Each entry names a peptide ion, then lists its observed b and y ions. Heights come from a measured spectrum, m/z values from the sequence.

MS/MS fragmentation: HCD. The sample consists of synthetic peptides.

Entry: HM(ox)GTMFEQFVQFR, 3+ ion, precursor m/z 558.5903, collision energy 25
* 175.119 / 7 = y1
* 275.161 / 8 = y4(2+)
* 285.102 / 2 = b2
* 322.187 / 21 = y2
* 348.695 / 8 = y5(2+)
* 361.143 / 9 = b6(2+)
* 412.724 / 9 = y6(2+)
* 425.665 / 25 = b7(2+)
* 443.171 / 10 = b4
* 450.246 / 58 = y3
* 477.246 / 1 = y7(2+)
* 489.694 / 9 = b8(2+)
* 549.314 / 87 = y4
* 563.228 / 15 = b9(2+)
* 574.211 / 77 = b5
* 612.762 / 2 = b10(2+)
* 696.383 / 100 = y5
* 721.280 / 67 = b6
* 824.441 / 49 = y6
* 850.322 / 36 = b7
* 953.484 / 10 = y7
* 978.381 / 38 = b8
* 1125.449 / 11 = b9

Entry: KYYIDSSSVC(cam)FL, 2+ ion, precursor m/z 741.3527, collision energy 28
* 132.102 / 14 = y1
* 279.170 / 100 = y2
* 292.166 / 5 = b2
* 385.690 / 1 = b6(2+)
* 429.206 / 1 = b7(2+)
* 439.201 / 38 = y3
* 455.229 / 14 = b3
* 472.722 / 1 = b8(2+)
* 522.256 / 2 = b9(2+)
* 538.269 / 2 = y4
* 568.313 / 21 = b4
* 602.271 / 2 = b10(2+)
* 625.301 / 1 = y5
* 683.340 / 16 = b5
* 712.333 / 1 = y6
* 770.372 / 6 = b6
* 799.365 / 1 = y7
* 857.404 / 11 = b7
* 944.436 / 24 = b8
* 1027.476 / 1 = y9
* 1043.504 / 48 = b9
* 1203.535 / 47 = b10
* 1350.604 / 6 = b11

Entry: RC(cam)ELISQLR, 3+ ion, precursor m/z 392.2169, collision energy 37
* 159.073 / 1 = b2(2+)
* 175.119 / 31 = y1
* 223.594 / 1 = b3(2+)
* 288.203 / 12 = y2
* 317.139 / 21 = b2
* 416.262 / 9 = y3
* 446.182 / 100 = b3
* 503.294 / 79 = y4
* 559.266 / 41 = b4
* 616.378 / 14 = y5
* 672.350 / 2 = b5

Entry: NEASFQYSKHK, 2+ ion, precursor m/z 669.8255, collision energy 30
* 147.113 / 22 = y1
* 244.093 / 100 = b2
* 284.172 / 35 = y2
* 315.130 / 50 = b3
* 402.162 / 15 = b4
* 412.267 / 8 = y3
* 469.248 / 3 = y7(2+)
* 499.299 / 18 = y4
* 512.764 / 8 = y8(2+)
* 548.283 / 56 = y9(2+)
* 596.773 / 5 = b10(2+)
* 612.804 / 20 = y10(2+)
* 662.362 / 32 = y5
* 677.289 / 3 = b6
* 790.421 / 23 = y6
* 840.352 / 2 = b7
* 927.384 / 2 = b8
* 937.489 / 36 = y7
* 1024.521 / 73 = y8
* 1055.479 / 2 = b9
* 1095.558 / 76 = y9

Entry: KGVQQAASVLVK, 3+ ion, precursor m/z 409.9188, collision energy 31
* 147.113 / 59 = y1
* 186.124 / 4 = b2
* 207.129 / 22 = b4(2+)
* 246.181 / 56 = y2
* 271.158 / 27 = b5(2+)
* 273.186 / 2 = y5(2+)
* 285.192 / 31 = b3
* 306.677 / 10 = b6(2+)
* 359.265 / 60 = y3
* 413.251 / 60 = b4
* 458.334 / 27 = y4
* 541.309 / 76 = b5
* 541.322 / 76 = b11(2+)
* 545.366 / 93 = y5
* 612.346 / 40 = b6
* 616.403 / 100 = y6
* 683.383 / 4 = b7
* 687.440 / 34 = y7
* 770.416 / 4 = b8